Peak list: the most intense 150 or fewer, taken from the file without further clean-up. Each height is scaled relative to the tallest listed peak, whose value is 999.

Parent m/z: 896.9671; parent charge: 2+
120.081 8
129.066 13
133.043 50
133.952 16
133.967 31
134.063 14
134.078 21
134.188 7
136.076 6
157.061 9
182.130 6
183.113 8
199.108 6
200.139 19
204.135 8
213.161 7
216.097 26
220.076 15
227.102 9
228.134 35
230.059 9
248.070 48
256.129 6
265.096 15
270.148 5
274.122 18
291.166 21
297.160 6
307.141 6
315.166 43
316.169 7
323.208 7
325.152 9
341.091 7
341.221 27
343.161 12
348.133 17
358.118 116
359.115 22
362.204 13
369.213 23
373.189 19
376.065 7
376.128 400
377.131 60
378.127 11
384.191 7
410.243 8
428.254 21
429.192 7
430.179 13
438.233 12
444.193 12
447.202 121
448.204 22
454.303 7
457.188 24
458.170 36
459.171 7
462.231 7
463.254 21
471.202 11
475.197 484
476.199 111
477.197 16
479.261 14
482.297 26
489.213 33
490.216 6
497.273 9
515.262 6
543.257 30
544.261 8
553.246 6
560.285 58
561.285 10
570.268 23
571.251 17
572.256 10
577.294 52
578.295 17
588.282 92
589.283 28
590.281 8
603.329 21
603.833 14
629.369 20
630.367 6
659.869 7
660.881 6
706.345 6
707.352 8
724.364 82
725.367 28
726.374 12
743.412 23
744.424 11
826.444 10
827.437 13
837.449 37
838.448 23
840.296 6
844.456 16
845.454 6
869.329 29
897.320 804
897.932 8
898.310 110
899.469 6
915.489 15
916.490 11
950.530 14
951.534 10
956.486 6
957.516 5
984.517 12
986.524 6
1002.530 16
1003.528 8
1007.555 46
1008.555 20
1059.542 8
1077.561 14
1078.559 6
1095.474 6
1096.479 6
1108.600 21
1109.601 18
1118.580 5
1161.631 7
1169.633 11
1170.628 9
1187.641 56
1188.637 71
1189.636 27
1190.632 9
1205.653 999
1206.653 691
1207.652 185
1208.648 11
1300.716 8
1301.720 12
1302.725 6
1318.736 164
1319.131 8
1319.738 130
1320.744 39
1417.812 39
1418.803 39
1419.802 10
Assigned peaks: 204.135: y(2), 291.166: y(3), 362.204: y(4), 463.254: y(5), 577.294: y(6), 724.364: y(7), 837.449: y(8), 950.530: y(9), 1007.555: y(10), 1108.600: y(11), 1205.653: y(12), 603.329: y(12)^2, 1318.736: y(13), 659.869: y(13)^2, 1417.812: y(14), 248.070: b(2), 376.128: b(3), 475.197: b(4), 588.282: b(5), 956.486: b(9), 1187.641: y(12)-H2O, 1188.637: y(12)-NH3, 1300.716: y(13)-H2O, 1301.720: y(13)-NH3, 230.059: b(2)-H2O, 358.118: b(3)-H2O, 457.188: b(4)-H2O, 458.170: b(4)-NH3, 570.268: b(5)-H2O, 571.251: b(5)-NH3, 133.043: a(1), 220.076: a(2), 348.133: a(3), 447.202: a(4), 560.285: a(5), 199.108: internal-PT, 200.139: internal-QV-CO, 213.161: internal-VI, 216.097: internal-SQ, 228.134: internal-QV, 256.129: internal-PTG, 315.166: internal-SQV, 341.221: internal-QVI, 369.213: internal-IPTG, 428.254: internal-SQVI, 482.297: internal-PTGLI, 629.369: internal-PTGLIF, 120.081: immonium F, 316.169: internal-SQV isotope, 377.131: b(3) isotope, 448.204: a(4) isotope, 459.171: b(4)-NH3 isotope, 476.199: b(4) isotope, 477.197: b(4) 2nd isotope, 561.285: a(5) isotope, 572.256: b(5)-NH3 isotope, 578.295: y(6) isotope, 589.283: b(5) isotope, 590.281: b(5) 2nd isotope, 603.833: y(12)^2 isotope, 630.367: internal-PTGLIF isotope, 725.367: y(7) isotope, 726.374: y(7) 2nd isotope, 838.448: y(8) isotope, 951.534: y(9) isotope, 1008.555: y(10) isotope, 1109.601: y(11) isotope, 1189.636: y(12)-NH3 isotope, 1190.632: y(12)-NH3 2nd isotope, 1206.653: y(12) isotope, 1207.652: y(12) 2nd isotope, 1208.648: y(12) 3rd isotope, 1302.725: y(13)-NH3 isotope, 1319.738: y(13) isotope, 1320.744: y(13) 2nd isotope, 1418.803: y(14) isotope, 1419.802: y(14) 2nd isotope
Hits:
1. C[Carbamidomethyl]SQVIPTGLIFNTASGK	0.99
PTMs: carbamidomethylation on C1
Molecular formula: C78H129N21O25S
Theoretical neutral mass: 1791.9189 Da
Mass error: +0.4 ppm
Intensity explained: 75%
Cleavages seen: 14 of 16
Source protein: Probable alpha-galactosidase A (aglA, Q2UT06)
Species: Aspergillus oryzae
Order not fixed by the main ion series: C1-S2, G16-K17

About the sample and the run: Species listed for the study: Lathyrus oleraceus and Aspergillus oryzae RIB40. The sample: material: aqueous extract of colonized pea; time: 7 days; medium: whole yellow pea (solid-state fermentation). The protease used was trypsin. Source instrument: Orbitrap Exploris 480.